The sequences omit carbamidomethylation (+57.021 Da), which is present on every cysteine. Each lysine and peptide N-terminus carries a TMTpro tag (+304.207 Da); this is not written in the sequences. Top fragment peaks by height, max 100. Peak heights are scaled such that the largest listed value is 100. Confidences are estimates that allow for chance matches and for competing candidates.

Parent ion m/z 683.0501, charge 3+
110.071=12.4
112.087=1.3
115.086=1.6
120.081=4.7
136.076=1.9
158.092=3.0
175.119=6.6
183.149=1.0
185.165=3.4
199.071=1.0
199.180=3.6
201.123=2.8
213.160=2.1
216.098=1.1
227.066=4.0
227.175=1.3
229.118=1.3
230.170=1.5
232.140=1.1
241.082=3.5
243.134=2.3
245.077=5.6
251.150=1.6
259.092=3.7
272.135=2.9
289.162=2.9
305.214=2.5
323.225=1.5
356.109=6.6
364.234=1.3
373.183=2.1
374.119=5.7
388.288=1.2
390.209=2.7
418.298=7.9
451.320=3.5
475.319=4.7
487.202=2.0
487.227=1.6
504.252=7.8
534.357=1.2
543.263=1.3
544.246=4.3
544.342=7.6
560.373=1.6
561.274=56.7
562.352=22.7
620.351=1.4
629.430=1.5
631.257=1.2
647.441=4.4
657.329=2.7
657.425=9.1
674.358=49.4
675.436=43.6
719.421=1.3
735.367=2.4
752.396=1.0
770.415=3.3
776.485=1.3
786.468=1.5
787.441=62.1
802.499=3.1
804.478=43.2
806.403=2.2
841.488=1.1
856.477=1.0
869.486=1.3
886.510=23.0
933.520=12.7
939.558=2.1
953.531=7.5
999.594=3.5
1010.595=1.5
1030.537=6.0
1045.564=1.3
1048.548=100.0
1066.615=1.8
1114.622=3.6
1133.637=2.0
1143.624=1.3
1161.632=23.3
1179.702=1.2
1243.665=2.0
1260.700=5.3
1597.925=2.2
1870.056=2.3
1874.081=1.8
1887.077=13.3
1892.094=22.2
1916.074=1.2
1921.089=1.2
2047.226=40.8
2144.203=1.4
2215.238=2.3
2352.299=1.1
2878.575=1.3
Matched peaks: 112.087 -> immonium R-NH3, 158.092 -> y1-NH3, 175.119 -> y1, 185.165 -> internal LV-CO, 199.180 -> internal LI-CO, 201.123 -> internal SL, 213.160 -> internal LV, 216.098 -> internal NT, 227.066 -> internal ED-H2O, 227.175 -> internal LI, 229.118 -> internal DL, 232.140 -> y2, 241.082 -> internal EE-H2O, 243.134 -> internal LE, 245.077 -> internal ED, 259.092 -> internal EE, 272.135 -> y3-NH3, 289.162 -> y3, 305.214 -> cleaved tag, 356.109 -> internal EED-H2O, 373.183 -> y4-NH3, 374.119 -> internal EED, 390.209 -> y4, 418.298 -> b1, 475.319 -> b2, 487.202 -> internal LEED, 487.227 -> y5-NH3, 504.252 -> y5, 534.357 -> a3, 543.263 -> y6-H2O, 544.246 -> y6-NH3, 544.342 -> b3-H2O, 561.274 -> y6, 562.352 -> b3, 647.441 -> a4, 657.329 -> y7-NH3, 657.425 -> b4-H2O, 674.358 -> y7, 675.436 -> b4, 770.415 -> y8-NH3, 776.485 -> a5, 786.468 -> b5-H2O, 787.441 -> y8, 804.478 -> b5, 869.486 -> y9-NH3, 886.510 -> y9, 933.520 -> b6, 999.594 -> y10, 1030.537 -> b7-H2O, 1048.548 -> b7, 1114.622 -> y11, 1133.637 -> a8, 1143.624 -> b8-H2O, 1161.632 -> b8, 1243.665 -> y12, 1260.700 -> b9
Rank 1: LGSLEEDLVLIGNTGGR
Chance of being right: 0.99
Modified residues: only the fixed ones; Monoisotopic mass: 2046.1282 Da; Mass error: +0.1 ppm; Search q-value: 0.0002; Protein match: Teneurin transmembrane protein 1 (Tenm1, A0ABK0LR19); Location: 2614-2630

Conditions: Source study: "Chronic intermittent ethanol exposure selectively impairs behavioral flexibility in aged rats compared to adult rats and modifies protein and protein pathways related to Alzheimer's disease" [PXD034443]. The biological source of the sample is Rattus norvegicus. The sample: material: hippocampus; time: young adult (8 weeks old at start); tmt mix: ethanol gavage and water gavage rats; fraction: 24. Proteins were cut into peptides with trypsin. MS used: Q Exactive HF.